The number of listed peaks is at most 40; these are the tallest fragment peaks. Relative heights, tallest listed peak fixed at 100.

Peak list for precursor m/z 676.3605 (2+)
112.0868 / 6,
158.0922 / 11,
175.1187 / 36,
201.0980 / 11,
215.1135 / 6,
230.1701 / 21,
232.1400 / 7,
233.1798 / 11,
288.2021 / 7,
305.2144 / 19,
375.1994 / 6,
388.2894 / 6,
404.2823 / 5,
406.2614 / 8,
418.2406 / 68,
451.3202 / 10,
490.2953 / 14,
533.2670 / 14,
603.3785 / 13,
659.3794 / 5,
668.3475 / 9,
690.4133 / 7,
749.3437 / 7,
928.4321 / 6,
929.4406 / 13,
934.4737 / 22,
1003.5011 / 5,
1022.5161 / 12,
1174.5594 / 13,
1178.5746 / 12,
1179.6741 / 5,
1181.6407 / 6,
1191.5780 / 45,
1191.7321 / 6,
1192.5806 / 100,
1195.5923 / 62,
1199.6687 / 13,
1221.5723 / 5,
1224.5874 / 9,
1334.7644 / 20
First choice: (tmtpro)-NALSEDSVGR
Posterior probability: 0.99
Could also be: -
Mods: a TMTpro tag on the N-terminus
Formula: C49[13C]7H95N15[15N]2O21
Theoretical neutral mass: 1350.7064 Da
Precursor mass error: +0.0 ppm
Bonds covered: 7 of 9
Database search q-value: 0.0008
Source protein: C5a anaphylatoxin chemotactic receptor 1 (C5ar1, P30993)
Position in protein: 322-331
Taxon: Mus musculus
Peak identities: y1+ (175.1187), y2+ (232.1400), y4+ (418.2406), y5+ (533.2670), y7+ (749.3437), b2+ (490.2953), b3+ (603.3785), b4+ (690.4133), b6+ (934.4737), y1-NH3+ (158.0922), y2-NH3+ (215.1135), b7-H2O+ (1003.5011), imm. R-NH3 (112.0868), cleaved tag (305.2144)

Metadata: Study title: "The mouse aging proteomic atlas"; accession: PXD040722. This sample is of Mus musculus origin. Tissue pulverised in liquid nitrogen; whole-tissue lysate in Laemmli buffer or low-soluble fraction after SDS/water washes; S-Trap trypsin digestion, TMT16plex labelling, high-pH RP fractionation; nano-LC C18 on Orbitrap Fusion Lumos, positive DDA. Sample conditions: strain: C57BL/6J; genotype: wild type; mixed in run: ages 6, 15, 24 and 30 months. Protease for the digest: trypsin. Instrument used: Orbitrap Fusion Lumos.